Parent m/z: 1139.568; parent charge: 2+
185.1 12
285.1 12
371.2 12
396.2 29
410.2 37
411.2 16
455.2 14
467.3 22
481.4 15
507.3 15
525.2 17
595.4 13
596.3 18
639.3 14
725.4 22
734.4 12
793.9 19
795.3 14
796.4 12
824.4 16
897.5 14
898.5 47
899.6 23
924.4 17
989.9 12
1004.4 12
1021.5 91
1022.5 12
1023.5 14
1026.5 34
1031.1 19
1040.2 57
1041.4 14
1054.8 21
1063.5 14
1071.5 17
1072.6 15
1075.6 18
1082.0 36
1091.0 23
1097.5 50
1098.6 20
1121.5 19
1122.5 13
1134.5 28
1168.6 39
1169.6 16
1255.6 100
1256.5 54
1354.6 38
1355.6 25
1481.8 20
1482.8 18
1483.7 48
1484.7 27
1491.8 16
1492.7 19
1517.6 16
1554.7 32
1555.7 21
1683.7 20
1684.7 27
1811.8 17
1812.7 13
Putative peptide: AGAPGIQEAEVSAAQGTTGTAPGAR(+10.01)
Match probability: 0.99
Modified residues: a heavy SILAC label on R25
Elemental formula: C87[13C]6H154N26[15N]4O36
Calculated monoisotopic mass: 2277.1225 Da
Bond coverage: 16 of 24
Protein: Coiled-coil domain-containing protein 8 (CCDC8, Q9H0W5)
Species: Homo sapiens
Order taken from the database: A1-G2, P4-I6, G16-T18, G19-T20, P22-A24
Explained peaks: {"y1": 185.1, "y4": 410.2, "y5": 481.4, "y7": 639.3, "y10": 898.5, "y11": 1026.5, "y12": 1097.5, "y13": 1168.6, "y14": 1255.6, "y15": 1354.6, "y16": 1483.7, "y17": 1554.7, "y18": 1683.7, "y19": 1811.8, "y22++": 1040.2, "y23++": 1075.6, "b6": 467.3, "b7": 595.4, "b9": 795.3, "b10": 924.4, "b11": 1023.5, "y9-NH3": 824.4, "y19-H2O++": 897.5, "y22-H2O++": 1031.1, "y10 iso1": 899.6, "y12 iso1": 1098.6, "y13 iso1": 1169.6, "y14 iso1": 1256.5, "y15 iso1": 1355.6, "y16 iso1": 1484.7, "y17 iso1": 1555.7, "y19 iso1": 1812.7}

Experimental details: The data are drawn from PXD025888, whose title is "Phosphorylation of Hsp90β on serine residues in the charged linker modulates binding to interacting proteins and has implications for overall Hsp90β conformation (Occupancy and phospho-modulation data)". The sample comes from Homo sapiens. Instrument of acquisition: Orbitrap Fusion. Low-resolution MS/MS; allow 0.5 m/z on fragment masses.